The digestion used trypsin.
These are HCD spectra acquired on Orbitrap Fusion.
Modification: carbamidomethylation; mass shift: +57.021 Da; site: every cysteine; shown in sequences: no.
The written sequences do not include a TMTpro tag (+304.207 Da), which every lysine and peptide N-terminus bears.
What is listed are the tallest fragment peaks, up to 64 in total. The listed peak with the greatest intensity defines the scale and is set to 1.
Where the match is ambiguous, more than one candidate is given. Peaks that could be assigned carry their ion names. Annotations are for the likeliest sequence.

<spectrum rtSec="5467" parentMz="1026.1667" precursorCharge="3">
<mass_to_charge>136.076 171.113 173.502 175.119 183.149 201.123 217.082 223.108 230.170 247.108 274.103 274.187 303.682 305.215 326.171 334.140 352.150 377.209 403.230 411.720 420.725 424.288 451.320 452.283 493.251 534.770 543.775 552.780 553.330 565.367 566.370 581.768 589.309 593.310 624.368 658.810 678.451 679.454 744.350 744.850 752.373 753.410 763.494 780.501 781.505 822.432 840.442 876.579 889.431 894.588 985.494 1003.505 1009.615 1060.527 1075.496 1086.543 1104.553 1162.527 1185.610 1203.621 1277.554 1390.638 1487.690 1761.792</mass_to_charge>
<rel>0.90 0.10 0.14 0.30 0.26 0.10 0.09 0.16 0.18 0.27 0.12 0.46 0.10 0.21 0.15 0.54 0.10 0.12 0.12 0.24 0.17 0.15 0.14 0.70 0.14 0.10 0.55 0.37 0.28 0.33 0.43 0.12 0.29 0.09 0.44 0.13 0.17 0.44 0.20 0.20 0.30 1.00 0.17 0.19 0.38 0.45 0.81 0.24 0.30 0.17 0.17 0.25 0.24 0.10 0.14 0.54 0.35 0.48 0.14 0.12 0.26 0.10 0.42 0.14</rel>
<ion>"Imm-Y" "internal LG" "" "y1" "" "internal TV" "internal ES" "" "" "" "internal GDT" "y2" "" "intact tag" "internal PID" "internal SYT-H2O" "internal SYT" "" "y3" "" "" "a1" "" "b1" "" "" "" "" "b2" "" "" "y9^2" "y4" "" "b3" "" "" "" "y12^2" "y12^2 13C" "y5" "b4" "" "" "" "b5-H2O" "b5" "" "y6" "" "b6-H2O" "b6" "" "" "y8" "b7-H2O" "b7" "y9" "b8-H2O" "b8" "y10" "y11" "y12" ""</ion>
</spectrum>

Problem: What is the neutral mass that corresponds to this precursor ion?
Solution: First m/z − 1.00728, then × 3: 3075.478 Da.

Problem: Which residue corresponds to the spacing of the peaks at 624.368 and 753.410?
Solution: The match is glutamate (E): gap 129.042, residue mass 129.043.

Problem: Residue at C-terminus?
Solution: Arginine, written R.

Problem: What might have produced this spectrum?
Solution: {"FTAESYTVLGDTPIDSGEHYWEVR": "confident, 99%"}

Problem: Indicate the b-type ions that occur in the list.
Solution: b1, b2, b3, b4, b5, b6, b7 and b8.

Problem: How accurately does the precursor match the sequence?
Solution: m/z calculated: 1026.1668. Resulting error: -0.1 ppm.